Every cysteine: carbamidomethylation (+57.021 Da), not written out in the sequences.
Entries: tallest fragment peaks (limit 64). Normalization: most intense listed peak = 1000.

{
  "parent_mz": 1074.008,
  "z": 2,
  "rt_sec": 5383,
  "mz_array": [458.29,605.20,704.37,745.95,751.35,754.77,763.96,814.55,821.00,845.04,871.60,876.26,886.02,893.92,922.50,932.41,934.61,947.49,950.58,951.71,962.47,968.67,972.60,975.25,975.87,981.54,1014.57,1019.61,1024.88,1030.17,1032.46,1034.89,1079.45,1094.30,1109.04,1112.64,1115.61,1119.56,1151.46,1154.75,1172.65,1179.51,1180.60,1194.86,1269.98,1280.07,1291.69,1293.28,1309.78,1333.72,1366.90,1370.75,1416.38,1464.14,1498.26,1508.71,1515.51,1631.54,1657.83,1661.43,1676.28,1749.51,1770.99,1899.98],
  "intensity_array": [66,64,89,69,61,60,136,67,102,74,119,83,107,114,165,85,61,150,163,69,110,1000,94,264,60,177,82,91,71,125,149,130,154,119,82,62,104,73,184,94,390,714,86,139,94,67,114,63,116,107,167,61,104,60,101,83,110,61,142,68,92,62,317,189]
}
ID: (fo)-QFGPYCGHGFPGPLNIETK, high
Modifications: formylation on the N-terminus
Formula: C98H139N25O28S
Calculated mass: 2145.9942 Da
Explained intensity: 53%
Protein match: Complement C1s subcomponent (C1S, P09871)
Location: 246-264
Residues the ladder does not order: Q1-F2, G3-P4, Y5-C6, P13-N15, T18-K19
Assigned peaks: [(458.29, "b4"), (814.55, "y7"), (871.60, "y8"), (886.02, "b16++"), (922.50, "y17++"), (947.49, "a8"), (950.58, "y9-H2O or b17++"), (968.67, "y9"), (1014.57, "b9-H2O"), (1032.46, "b9"), (1115.61, "y10"), (1154.75, "y11-H2O"), (1172.65, "y11"), (1179.51, "b10"), (1180.60, "b10 isotope"), (1291.69, "y12-H2O"), (1309.78, "y12"), (1333.72, "b12"), (1366.90, "y13"), (1657.83, "b15"), (1770.99, "b16"), (1899.98, "b17")]

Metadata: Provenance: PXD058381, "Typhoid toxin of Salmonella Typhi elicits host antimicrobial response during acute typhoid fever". The sample is from Homo sapiens. The sample: material: blood plasma, immunodepleted of 14 abundant proteins. Peptides were generated by digestion with trypsin. MS instrument: LTQ Orbitrap Elite | fragmentation: CID. The fragment scans are low resolution (about ±0.5 m/z).